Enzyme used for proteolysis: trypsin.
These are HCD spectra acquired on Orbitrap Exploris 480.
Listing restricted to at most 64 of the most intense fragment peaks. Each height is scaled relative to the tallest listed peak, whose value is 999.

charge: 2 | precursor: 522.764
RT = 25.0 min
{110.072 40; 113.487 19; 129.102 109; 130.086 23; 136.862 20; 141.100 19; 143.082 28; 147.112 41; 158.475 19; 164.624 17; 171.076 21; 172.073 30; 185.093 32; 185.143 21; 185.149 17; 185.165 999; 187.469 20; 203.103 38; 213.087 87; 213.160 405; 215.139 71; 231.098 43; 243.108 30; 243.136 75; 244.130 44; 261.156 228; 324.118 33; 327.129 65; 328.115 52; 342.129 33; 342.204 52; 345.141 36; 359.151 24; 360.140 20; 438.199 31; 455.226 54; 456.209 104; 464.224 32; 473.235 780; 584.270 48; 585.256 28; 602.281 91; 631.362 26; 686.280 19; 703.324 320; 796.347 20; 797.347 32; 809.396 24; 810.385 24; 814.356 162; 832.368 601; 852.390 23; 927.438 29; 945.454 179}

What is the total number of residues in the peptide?
The peptide is 9 residues long.

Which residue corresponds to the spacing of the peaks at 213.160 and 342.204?
Subtraction gives 129.044, which matches the residue mass of glutamate (E) (129.043).

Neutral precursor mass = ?
Subtract 1.00728 from the m/z and multiply the result by 2: 1043.513 Da.

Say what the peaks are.
147.112 y1 | 261.156 y2 | 473.235 y4 | 602.281 y5 | 703.324 y6 | 832.368 y7 | 945.454 y8 | 213.160 b2 | 342.204 b3 | 129.102 y1-H2O | 130.086 y1-NH3 | 244.130 y2-NH3 | 455.226 y4-H2O | 456.209 y4-NH3 | 584.270 y5-H2O | 585.256 y5-NH3 | 814.356 y7-H2O | 927.438 y8-H2O | 464.224 y8-H2O(2+) | 185.165 a2 | 185.093 int. PD-CO | 203.103 int. ET-CO | 213.087 int. PD | 215.139 int. LE-CO | 231.098 int. ET | 243.136 int. LE | 324.118 int. EPD-H2O | 327.129 int. PDN | 342.129 int. EPD | 360.140 int. ETE

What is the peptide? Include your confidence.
{"VLETEPDNK": "99%"}